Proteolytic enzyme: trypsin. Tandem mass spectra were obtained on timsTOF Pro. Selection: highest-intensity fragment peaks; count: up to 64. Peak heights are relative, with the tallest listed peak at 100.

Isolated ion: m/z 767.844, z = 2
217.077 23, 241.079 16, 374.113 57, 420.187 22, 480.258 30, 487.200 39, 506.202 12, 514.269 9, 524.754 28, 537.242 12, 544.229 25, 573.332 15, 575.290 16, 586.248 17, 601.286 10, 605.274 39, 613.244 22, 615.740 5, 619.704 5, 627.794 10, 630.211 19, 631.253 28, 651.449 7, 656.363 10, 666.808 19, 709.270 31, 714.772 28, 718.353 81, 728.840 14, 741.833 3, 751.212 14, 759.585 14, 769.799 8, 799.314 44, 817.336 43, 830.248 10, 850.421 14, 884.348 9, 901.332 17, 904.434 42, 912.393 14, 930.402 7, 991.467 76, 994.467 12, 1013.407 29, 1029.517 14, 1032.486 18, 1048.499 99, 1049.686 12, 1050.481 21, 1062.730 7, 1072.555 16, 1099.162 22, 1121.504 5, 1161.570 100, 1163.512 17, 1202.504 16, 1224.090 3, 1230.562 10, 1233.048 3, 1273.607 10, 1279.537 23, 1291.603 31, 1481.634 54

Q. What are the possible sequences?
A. DEELGSWIVDEDK
Posterior probability: 99%

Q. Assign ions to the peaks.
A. 506.202 is y_4, 605.274 is y_5, 718.353 is y_6, 904.434 is y_7, 991.467 is y_8, 1048.499 is y_9, 524.754 is y_9++, 1161.570 is y_10, 374.113 is b_3, 487.200 is b_4, 544.229 is b_5, 631.253 is b_6, 817.336 is b_7, 930.402 is b_8, 1273.607 is y_11-NH3, 613.244 is b_6-H2O, 799.314 is b_7-H2O, 912.393 is b_8-H2O, 217.077 is a_2

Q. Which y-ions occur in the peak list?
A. y4, y5, y6, y7, y8, y9 and y10.

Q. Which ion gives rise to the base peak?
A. m/z 1161.570 is y_10: the last 10 residues (LGSWIVDEDK), charge 1+.